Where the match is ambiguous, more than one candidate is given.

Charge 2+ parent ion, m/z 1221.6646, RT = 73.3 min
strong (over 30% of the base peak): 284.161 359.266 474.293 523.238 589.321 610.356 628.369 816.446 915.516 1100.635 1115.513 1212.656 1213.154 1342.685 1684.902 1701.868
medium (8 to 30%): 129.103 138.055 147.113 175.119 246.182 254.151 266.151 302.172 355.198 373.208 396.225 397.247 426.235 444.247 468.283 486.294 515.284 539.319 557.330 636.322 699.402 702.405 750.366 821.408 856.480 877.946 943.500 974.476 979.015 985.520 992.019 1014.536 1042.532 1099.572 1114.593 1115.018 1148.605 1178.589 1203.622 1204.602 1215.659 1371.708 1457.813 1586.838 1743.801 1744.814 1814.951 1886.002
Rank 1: LTSLAAALDENKDGKVNIDDLVK (almost certain)
PTMs: none
Formula: C105H180N28O38
From protein: Mitochondrial proton/calcium exchanger protein (LETM1, O95202)
Protein's organism: Homo sapiens
Measured neutral mass: 2441.315 Da
Order taken from the database: L1-T2, G14-K15
Fragment annotation: y1-H2O (129.10) | y1 (147.11) | y2 (246.18) | b3-H2O (284.16) | b3 (302.17) | y3 (359.27) | internal TSLA (373.21) | b4-H2O (397.25) | b5-H2O (468.28) | y4 (474.29) | b5 (486.29) | b6-H2O (539.32) | b6 (557.33) | y5 (589.32) | b7-H2O (610.36) | b7 (628.37) | y6 (702.41) | y7 (816.45) | b9 (856.48) | y8 (915.52) | y17(2+) (943.50) | y18(2+) (979.02) | b10 (985.52) | y19(2+) (1014.54) | b20(2+) (1042.53) | b11 (1099.57) | y10 (1100.64) | y21(2+) (1114.59) | b22(2+) (1148.61) | precursor-H2O(2+) (1212.66) | precursor-NH3(2+) (1213.15) | y11 (1215.66) | b13 (1342.69) | y14 (1586.84) | y15 (1701.87) | y16 (1814.95) | y17 (1886.00)

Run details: Source organism: Homo sapiens. Proteins were cut into peptides with trypsin. Frag. method: HCD.